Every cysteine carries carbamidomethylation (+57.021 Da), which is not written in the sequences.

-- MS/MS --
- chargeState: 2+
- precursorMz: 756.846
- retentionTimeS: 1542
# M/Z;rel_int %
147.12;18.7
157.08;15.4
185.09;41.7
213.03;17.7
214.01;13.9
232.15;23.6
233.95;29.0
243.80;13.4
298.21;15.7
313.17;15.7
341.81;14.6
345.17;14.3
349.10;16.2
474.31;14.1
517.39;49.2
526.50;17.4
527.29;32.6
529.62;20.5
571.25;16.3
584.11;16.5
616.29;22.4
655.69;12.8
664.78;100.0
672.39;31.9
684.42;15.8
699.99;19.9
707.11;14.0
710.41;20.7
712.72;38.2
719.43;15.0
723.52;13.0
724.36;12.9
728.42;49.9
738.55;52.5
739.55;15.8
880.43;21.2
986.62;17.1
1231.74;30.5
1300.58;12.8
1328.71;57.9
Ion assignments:
- 474.31: y4
- 571.25: y5
- 672.39: y6
- 1231.74: y11
- 616.29: y11^2
- 1328.71: y12
- 664.78: y12^2
- 157.08: a2
- 1300.58: a13
- 185.09: y1 or b2
Likeliest peptide: SPPPESMDTPTSTR(+10)
Est. probability: 80%
Runners-up: none of these (prob. 20%)

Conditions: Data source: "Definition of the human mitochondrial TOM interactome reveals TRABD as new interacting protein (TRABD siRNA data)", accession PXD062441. Sample: Homo sapiens. Sample details: strain: HEK293 Flp-In T-REx; material: whole cell lysate; medium: SILAC DMEM high glucose with 10% dialyzed FBS; time: 72 h after siRNA transfection; silac mix: TRABD siRNA versus non-targeting siRNA. The proteins had been digested by trypsin. Instrument = Orbitrap Ascend; fragmentation = HCD. MS2 resolution: low (0.5 m/z tolerance).